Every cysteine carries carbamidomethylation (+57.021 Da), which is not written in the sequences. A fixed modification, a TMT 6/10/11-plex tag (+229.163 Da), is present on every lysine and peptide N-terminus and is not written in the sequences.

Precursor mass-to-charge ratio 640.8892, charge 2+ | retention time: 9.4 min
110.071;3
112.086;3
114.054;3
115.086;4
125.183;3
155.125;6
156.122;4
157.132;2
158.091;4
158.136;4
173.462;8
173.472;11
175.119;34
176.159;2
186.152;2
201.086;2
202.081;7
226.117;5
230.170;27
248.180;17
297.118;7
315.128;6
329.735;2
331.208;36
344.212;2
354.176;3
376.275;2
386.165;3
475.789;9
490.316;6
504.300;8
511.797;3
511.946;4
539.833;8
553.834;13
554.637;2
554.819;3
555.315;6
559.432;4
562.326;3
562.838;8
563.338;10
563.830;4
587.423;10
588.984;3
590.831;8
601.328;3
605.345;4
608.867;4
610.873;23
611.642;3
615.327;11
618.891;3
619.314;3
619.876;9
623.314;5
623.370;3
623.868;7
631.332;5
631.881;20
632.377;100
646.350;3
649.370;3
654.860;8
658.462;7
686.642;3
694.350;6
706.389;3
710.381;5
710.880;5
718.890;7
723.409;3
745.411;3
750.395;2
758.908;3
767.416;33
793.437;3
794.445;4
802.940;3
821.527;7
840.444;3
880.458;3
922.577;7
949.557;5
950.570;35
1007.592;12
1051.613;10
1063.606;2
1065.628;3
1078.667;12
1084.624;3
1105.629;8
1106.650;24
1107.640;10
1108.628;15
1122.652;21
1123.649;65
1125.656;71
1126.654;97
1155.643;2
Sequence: KAYEGVR [0.98]
Formula: C52[13C]8H99N13[15N]2O15
Share of listed intensity explained: 37%
Backbone bonds with an ion: 6 of 6
Species: Chaetomium thermophilum
Measured neutral mass: 1279.764 Da
Annotated peaks: p-17^2 (632.38); y3 (331.21); b4 (950.57); y1 (175.12); intact tag (230.17); b6 (1106.65); p-18^2 (631.88); b6^2 (553.83); a6 (1078.67); b5 (1007.59); b1 (587.42); b4^2 (475.79); b5^2 (504.30); a4 (922.58); b2 (658.46); b3 (821.53); y6 (694.35); y5 (623.31); y1-17 (158.09); a1 (559.43); imm. R-17 (112.09)

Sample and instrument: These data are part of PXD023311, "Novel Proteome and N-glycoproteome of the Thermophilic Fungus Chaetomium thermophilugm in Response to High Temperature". The sample was sourced from Thermochaetoides thermophila. Protease: trypsin. Fragmentation: HCD; instrument: Q Exactive Plus.